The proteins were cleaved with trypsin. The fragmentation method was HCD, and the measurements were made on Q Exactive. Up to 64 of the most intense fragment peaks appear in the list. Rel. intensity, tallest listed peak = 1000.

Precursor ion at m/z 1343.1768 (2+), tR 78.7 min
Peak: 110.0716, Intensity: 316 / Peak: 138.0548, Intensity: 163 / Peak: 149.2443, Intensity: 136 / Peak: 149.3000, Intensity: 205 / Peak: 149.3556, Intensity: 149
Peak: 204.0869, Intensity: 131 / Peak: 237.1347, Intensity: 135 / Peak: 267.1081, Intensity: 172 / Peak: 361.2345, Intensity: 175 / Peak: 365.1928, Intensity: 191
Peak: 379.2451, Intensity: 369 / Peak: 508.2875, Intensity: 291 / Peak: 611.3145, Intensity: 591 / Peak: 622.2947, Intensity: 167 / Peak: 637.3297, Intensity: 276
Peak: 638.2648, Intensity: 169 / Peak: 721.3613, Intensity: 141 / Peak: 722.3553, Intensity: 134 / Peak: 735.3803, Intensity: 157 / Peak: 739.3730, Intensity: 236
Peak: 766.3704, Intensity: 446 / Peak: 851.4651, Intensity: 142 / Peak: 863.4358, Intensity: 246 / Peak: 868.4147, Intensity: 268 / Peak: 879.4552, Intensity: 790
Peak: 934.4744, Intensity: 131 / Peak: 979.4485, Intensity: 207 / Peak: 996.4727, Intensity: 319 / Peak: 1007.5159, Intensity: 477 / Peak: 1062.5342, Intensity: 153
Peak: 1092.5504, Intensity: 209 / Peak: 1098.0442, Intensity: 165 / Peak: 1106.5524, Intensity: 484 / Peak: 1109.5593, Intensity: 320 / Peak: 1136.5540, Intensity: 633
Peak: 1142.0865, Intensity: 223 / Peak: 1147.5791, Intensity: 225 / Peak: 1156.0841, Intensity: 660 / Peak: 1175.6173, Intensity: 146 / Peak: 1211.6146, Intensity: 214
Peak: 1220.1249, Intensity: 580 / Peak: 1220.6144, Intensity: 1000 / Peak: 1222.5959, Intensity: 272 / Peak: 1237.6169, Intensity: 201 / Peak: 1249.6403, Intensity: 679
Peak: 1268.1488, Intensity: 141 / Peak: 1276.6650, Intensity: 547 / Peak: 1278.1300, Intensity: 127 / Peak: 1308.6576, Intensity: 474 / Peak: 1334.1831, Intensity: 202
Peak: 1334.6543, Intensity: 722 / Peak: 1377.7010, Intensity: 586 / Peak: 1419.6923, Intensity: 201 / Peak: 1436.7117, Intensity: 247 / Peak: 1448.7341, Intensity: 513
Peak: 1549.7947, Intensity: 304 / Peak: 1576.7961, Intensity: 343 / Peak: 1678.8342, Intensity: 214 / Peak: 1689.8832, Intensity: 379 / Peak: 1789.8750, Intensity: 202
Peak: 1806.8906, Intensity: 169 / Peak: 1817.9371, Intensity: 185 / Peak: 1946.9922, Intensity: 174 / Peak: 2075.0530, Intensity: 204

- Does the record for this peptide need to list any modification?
  No reportable modification.

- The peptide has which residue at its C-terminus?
  Aspartate, written D.

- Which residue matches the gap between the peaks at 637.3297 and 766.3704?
  The difference is 129.0407, which corresponds to glutamate (E), residue mass 129.0426.

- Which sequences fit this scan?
  KLHEEEIQELQAQIQEQHVQID 0.99

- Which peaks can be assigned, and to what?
  110.0716: imm. H, 237.1347: internal HV, 267.1081: internal HE, 361.2345: b3-H2O+, 365.1928: internal QHV, 379.2451: b3+, 508.2875: b4+, 611.3145: y5+, 637.3297: b5+, 721.3613: y6-H2O+, 739.3730: y6+, 766.3704: b6+, 851.4651: a7+, 868.4147: y7+, 879.4552: b7+, 979.4485: y8-NH3+, 996.4727: y8+, 1007.5159: b8+, 1098.0442: b18-NH3++, 1106.5524: b18++, 1109.5593: y9+, 1136.5540: b9+, 1147.5791: b19-NH3++, 1156.0841: b19++, 1220.1249: b20++, 1222.5959: y20++, 1237.6169: y10+, 1249.6403: b10+, 1268.1488: b21-NH3++, 1276.6650: b21++, 1308.6576: y11+, 1334.1831: p-H2O++, 1334.6543: p-NH3++, 1377.7010: b11+, 1419.6923: y12-NH3+, 1436.7117: y12+, 1448.7341: b12+, 1549.7947: y13+, 1576.7961: b13+, 1678.8342: y14+, 1689.8832: b14+, 1789.8750: y15-NH3+, 1806.8906: y15+, 1817.9371: b15+, 1946.9922: b16+, 2075.0530: b17+

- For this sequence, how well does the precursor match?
  With a calculated m/z of 1343.1776, the error comes to -0.6 ppm.

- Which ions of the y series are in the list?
  y5, y6, y7, y8, y9, y10, y11, y12, y13, y14, y15 and y20.

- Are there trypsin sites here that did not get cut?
  Missed after K1; count 1.

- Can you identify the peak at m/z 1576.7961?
  m/z 1576.7961 corresponds to b13+, i.e. the first 13 residues (KLHEEEIQELQAQ), charge 1+.